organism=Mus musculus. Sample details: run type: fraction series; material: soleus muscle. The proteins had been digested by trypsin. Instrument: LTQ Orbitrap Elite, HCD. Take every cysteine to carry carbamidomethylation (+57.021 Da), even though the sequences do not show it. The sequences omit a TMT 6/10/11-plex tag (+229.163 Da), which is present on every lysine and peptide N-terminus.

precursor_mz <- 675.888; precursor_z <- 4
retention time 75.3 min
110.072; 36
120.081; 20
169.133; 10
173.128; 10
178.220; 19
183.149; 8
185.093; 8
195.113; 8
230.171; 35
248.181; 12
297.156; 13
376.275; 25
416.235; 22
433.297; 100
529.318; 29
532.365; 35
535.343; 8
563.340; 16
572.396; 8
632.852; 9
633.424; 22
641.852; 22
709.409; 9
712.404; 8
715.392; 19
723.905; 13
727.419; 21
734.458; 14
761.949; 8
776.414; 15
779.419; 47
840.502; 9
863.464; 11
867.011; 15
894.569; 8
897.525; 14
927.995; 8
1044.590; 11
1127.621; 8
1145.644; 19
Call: ADLPTLGFTHFQPAQLTTVGK, probability 90%
Chemical formula: C119[13C]8H200N28[15N]2O34 | Matched intensity: 74% | Species: Mus musculus | Precursor neutral mass: 2699.523 Da
Interpreted peaks: y1 376.275, y2 433.297, y3 532.365, y5 734.458, b2 416.235, b3 529.318, b5 727.419, b6 840.502, b7 897.525, b8 1044.590, b9 1145.644, b10^2 641.852, b11^2 715.392, b12^2 779.419, b14^2 863.464, y9-18^2 563.340, b5-18 709.409, b9-18 1127.621, b10-18^2 632.852, int. QPA 297.156, imm(H) 110.072, imm(F) 120.081, cleaved tag 230.171